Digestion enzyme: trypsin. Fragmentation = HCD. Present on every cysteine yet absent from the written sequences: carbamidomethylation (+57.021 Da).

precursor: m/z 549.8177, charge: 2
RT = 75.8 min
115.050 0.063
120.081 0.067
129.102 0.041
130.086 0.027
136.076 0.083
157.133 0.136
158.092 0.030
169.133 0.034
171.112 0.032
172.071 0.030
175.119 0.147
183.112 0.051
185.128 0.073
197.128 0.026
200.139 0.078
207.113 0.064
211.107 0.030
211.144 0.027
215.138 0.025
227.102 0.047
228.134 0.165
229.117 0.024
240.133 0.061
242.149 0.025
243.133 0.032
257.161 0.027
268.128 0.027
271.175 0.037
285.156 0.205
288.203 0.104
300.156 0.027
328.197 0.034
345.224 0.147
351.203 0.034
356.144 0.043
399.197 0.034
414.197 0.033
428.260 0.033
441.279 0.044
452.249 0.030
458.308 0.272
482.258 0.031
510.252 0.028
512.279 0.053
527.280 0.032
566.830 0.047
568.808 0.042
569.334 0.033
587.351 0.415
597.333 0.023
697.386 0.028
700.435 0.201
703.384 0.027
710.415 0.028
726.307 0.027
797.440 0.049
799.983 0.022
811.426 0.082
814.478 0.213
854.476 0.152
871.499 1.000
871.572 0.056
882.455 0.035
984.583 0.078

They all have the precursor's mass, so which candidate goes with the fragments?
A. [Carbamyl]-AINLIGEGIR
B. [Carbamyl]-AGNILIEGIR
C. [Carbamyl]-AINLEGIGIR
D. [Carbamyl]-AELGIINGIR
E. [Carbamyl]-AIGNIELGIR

[Carbamyl]-AIGNIELGIR, candidate E. Matches (b and y ions) = 8 for A, 11 for B, 9 for C, 8 for D and 15 for E.

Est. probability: 99%
Ions assigned:
| m/z | ion |
|---|---|
| 115.050 | b1 |
| 158.092 | y1-NH3 |
| 171.112 | internal IG |
| 172.071 | internal GN |
| 175.119 | y1 |
| 200.139 | a2 |
| 215.138 | internal IE-CO |
| 228.134 | b2 |
| 243.133 | internal IE |
| 257.161 | a3 |
| 271.175 | y2-NH3 |
| 285.156 | b3 |
| 288.203 | y2 |
| 300.156 | internal ELG |
| 328.197 | y3-NH3 |
| 345.224 | y3 |
| 399.197 | b4 |
| 414.197 | internal GNIE |
| 441.279 | y4-NH3 |
| 458.308 | y4 |
| 512.279 | b5 |
| 569.334 | y5-H2O |
| 587.351 | y5 |
| 700.435 | y6 |
| 811.426 | b8 |
| 814.478 | y7 |
| 854.476 | y8-NH3 |
| 871.499 | y8 |
| 984.583 | y9 |